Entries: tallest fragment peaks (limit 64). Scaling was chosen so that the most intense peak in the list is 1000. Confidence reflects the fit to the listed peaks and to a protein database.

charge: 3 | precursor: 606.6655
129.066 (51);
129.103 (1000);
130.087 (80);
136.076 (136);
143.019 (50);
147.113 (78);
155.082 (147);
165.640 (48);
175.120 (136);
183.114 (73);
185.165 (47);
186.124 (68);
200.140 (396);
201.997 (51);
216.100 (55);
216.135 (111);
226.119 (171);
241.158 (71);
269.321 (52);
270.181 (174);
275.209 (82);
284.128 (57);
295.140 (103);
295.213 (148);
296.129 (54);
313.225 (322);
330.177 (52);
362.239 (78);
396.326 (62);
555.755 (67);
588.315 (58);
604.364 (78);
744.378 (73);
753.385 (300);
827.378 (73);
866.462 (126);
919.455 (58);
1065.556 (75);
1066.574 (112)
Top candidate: AKIPGASQAQFDELSKK, probability 99%
PTMs: none | Precursor mass error: +3.5 ppm | Explained intensity: 64% | Bonds covered: 8 of 16 | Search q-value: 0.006 | Measured neutral mass: 1816.975 Da | Order not fixed by the main ion series: A1-K2, P4-Q8, A9-Q10, F11-D12, E13-L14
Annotated peaks:
- y1-H2O, 129.103
- b2, 200.140
- b3, 313.225
- y14++, 753.385
- int PGA, 226.119
- b3-H2O, 295.213
- y7, 866.462
- y2, 275.209
- y1-NH3, 130.087
- y3, 362.239
- y5, 604.364
- y1, 147.113
- y9, 1065.556
- b2-NH3, 183.114
- y14-H2O++, 744.378
- y10-H2O++, 588.315
- int GAS, 216.100

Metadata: The proteins had been digested by trypsin. The peptide ions were fragmented by HCD; the mass spectrometer was Q Exactive.